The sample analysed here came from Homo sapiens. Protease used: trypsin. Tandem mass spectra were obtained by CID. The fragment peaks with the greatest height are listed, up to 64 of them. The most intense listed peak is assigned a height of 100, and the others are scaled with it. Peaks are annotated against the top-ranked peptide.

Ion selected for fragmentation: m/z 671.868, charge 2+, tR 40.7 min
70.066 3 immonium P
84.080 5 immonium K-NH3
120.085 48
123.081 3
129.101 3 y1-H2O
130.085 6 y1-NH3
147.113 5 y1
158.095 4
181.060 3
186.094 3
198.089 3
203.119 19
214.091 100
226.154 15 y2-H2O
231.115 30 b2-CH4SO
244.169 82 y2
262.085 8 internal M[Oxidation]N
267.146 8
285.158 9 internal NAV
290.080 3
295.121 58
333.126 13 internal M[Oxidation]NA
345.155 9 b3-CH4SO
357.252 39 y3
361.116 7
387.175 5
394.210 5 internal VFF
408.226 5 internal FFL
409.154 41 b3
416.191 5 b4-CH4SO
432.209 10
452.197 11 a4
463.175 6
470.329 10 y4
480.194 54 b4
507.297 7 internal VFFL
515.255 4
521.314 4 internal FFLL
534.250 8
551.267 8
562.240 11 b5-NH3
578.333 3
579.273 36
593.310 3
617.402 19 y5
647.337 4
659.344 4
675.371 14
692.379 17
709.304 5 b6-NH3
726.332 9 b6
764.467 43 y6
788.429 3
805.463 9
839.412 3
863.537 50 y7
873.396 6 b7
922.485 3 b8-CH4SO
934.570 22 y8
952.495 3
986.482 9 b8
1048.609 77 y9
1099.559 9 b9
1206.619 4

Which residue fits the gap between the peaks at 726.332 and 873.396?
For a gap of 147.064, the match is phenylalanine (F), with residue mass 147.068.

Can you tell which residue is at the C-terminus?
Lysine (K).

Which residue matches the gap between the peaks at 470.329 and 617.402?
The gap equals 147.073 and corresponds to phenylalanine (F), which has a residue mass of 147.068.

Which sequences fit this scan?
FM[Oxidation]NAVFFLLPK [very high, 99%]

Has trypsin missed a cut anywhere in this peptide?
The peptide contains none.

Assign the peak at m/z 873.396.
The peak at m/z 873.396 is b7: the first 7 residues (FMNAVFF), charge 1+.